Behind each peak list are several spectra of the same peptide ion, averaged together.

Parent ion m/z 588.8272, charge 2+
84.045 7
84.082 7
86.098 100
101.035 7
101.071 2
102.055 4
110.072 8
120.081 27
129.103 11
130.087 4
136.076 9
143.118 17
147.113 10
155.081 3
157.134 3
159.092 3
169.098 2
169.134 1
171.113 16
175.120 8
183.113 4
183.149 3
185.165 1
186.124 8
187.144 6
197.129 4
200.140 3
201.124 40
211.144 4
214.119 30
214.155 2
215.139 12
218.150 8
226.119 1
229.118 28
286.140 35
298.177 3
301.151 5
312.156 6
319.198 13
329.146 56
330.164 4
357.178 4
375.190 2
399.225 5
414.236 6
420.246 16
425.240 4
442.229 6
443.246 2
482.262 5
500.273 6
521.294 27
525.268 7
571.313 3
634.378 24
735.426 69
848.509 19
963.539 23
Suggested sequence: [Carbamyl]-GLDITITTTAK (confidence 0.99)
PTMs: carbamylation on the N-terminus
Formula: C50H89N13O19
Backbone bonds with an ion: 10 of 10
Stretches of unproven order: none
Peak assignments: 84.082 -> imm. K-NH3 | 86.098 -> imm. L/I | 101.035 -> b_1 | 129.103 -> y_1-H2O | 130.087 -> y_1-NH3 | 147.113 -> y_1 | 186.124 -> a_2 | 187.144 -> int(IT-CO) | 197.129 -> int(IT-H2O) | 200.140 -> y_2-H2O | 201.124 -> y_2-NH3 | 214.119 -> b_2 | 215.139 -> int(IT) | 218.150 -> y_2 | 229.118 -> int(LD) | 301.151 -> a_3 | 312.156 -> int(DIT-H2O) | 319.198 -> y_3 | 329.146 -> b_3 | 330.164 -> int(DIT) | 375.190 -> int(TTTA) | 414.236 -> a_4 | 420.246 -> y_4 | 442.229 -> b_4 | 443.246 -> int(LDIT) | 521.294 -> y_5 | 525.268 -> b_5-H2O | 634.378 -> y_6 | 735.426 -> y_7 | 848.509 -> y_8 | 963.539 -> y_9

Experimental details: The biological material was derived from Escherichia coli. Dissociation method: HCD.